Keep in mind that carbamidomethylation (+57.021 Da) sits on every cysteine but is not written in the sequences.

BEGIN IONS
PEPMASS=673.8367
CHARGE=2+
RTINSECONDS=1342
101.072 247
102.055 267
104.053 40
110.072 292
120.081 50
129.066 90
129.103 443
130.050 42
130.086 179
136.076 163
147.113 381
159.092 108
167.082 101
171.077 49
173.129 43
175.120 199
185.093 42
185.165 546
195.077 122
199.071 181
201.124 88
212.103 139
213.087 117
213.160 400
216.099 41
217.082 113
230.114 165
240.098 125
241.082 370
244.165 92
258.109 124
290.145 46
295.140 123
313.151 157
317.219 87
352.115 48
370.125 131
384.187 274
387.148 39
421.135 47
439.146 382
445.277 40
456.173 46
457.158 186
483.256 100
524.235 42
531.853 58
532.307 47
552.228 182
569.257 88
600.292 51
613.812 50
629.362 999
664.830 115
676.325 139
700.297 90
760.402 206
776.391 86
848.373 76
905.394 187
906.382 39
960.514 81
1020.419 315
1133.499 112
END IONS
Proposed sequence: QEESLMPSQAVK
Match confidence: 0.99
Other possibilities: none
Modifications: none; Calculated mass: 1345.6548 Da; Precursor mass error: +3.0 ppm; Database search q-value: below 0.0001
Explained peaks: a1 101.072 | Imm-E 102.055 | Imm-M 104.053 | y1-H2O 129.103 | y1-NH3 130.086 | y1 147.113 | a2 230.114 | b2-H2O 240.098 | b2-NH3 241.082 | b2 258.109 | internal-PSQ-H2O 295.140 | internal-PSQ 313.151 | y3 317.219 | b3-NH3 370.125 | internal-PSQA 384.187 | b3 387.148 | y4 445.277 | b4-H2O 456.173 | b4-NH3 457.158 | internal-PSQAV 483.256 | y5 532.307 | b5-H2O 569.257 | y6 629.362 | parent-H2O++ 664.830 | b6-H2O 700.297 | y7 760.402 | y9 960.514

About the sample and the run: The sample comes from Mus musculus. Experimental condition: strain: GAN-KP gastric cancer cells; material: extracellular vesicles from conditioned medium. The protease used was trypsin. The peptides were measured on Q Exactive.